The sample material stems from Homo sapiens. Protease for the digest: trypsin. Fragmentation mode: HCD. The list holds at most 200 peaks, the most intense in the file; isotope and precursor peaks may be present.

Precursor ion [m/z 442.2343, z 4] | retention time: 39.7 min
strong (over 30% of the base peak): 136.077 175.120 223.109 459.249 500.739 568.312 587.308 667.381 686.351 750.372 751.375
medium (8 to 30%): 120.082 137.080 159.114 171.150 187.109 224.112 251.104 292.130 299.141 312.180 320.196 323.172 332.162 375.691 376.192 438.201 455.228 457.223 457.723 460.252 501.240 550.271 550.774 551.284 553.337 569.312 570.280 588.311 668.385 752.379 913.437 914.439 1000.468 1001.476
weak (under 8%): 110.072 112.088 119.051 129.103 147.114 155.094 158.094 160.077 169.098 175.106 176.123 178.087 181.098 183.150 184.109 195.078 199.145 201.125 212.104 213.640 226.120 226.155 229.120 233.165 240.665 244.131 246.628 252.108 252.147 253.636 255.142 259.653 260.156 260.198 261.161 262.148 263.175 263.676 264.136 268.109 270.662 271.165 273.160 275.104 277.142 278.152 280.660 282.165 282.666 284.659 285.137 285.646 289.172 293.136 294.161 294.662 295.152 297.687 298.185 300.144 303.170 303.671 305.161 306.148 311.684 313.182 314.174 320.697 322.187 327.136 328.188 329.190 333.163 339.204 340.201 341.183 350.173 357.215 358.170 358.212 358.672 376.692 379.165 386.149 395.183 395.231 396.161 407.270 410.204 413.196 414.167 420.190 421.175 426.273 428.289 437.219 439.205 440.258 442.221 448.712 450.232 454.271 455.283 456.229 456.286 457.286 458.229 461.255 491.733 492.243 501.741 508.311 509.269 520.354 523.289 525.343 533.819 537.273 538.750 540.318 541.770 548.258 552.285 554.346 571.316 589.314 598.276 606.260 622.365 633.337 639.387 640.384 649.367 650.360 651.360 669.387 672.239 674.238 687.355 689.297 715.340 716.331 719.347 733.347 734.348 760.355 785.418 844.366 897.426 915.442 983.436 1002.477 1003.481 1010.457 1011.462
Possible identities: {"NPKDLVVSYYQFHR": "99%"}
Molecular formula: C82H120N22O22; Precursor error: +7.5 ppm; Matched intensity: 80%; Taxon: Homo sapiens; Observed mass: 1764.908 Da; Order not fixed by the main ion series: N1-P2
Peak identities:
ion	m/z
H immonium	110.072
R-NH3 immonium	112.088
F immonium	120.082
Y immonium	136.077
Y immonium M+1	137.080
y1-NH3	158.094
int VS-CO	159.114
int VS-H2O	169.098
int VV-CO	171.150
y1	175.120
y1 M+1	176.123
a2	184.109
int VS	187.109
b2-NH3	195.078
int VV	199.145
int DL-CO	201.125
b2	212.104
int SY-CO	223.109
int SY-CO M+1	224.112
int PK	226.155
int DL	229.120
int KD	244.131
int SY	251.104
int SY M+1	252.108
int YQ-CO	264.136
b5 2+	284.659
int FH	285.137
y4-NH3 2+	285.646
int YQ	292.130
int YQ M+1	293.136
y4 2+	294.161
y4 2+ M+1	294.662
y2-NH3	295.152
int YY-CO	299.141
int YY-CO M+1	300.144
y2	312.180
y2 M+1	313.182
b3-H2O	322.187
b3-NH3	323.172
int YY	327.136
int DLV	328.188
int VSY-H2O	332.162
int VSY-H2O M+1	333.163
b3	340.201
int PKD	341.183
int VSY	350.173
int KDL	357.215
y5 2+	375.691
y5 2+ M+1	376.192
y5 2+ M+2	376.692
int QFH	413.196
int SYY	414.167
b4-H2O	437.219
b4-NH3	438.201
b4-NH3 M+1	439.205
y6-NH3 2+	448.712
int PKDL	454.271
b4	455.228
b4 M+1	456.229
int KDLV	456.286
y6 2+	457.223
int KDLV M+1	457.286
y6 2+ M+1	457.723
y3	459.249
y3 M+1	460.252
y3 M+2	461.255
y7-H2O 2+	491.733
y7 2+	500.739
y7 2+ M+1	501.240
y7 2+ M+2	501.741
a5	540.318
y8 2+	550.271
y8 2+ M+1	550.774
int PKDLV	553.337
b5	568.312
b5 M+1	569.312
y4-NH3	570.280
y4	587.308
y4 M+1	588.311
y4 M+2	589.314
a6	639.387
a6 M+1	640.384
b6-H2O	649.367
b6-NH3	650.360
b6-NH3 M+1	651.360
b6	667.381
b6 M+1	668.385
b6 M+2	669.387
y5-NH3	733.347
y5-NH3 M+1	734.348
y5	750.372
y5 M+1	751.375
y5 M+2	752.379
y6	913.437
y6 M+1	914.439
y6 M+2	915.442
y7-NH3	983.436
y7	1000.468
y7 M+1	1001.476
y7 M+2	1002.477
y7 M+3	1003.481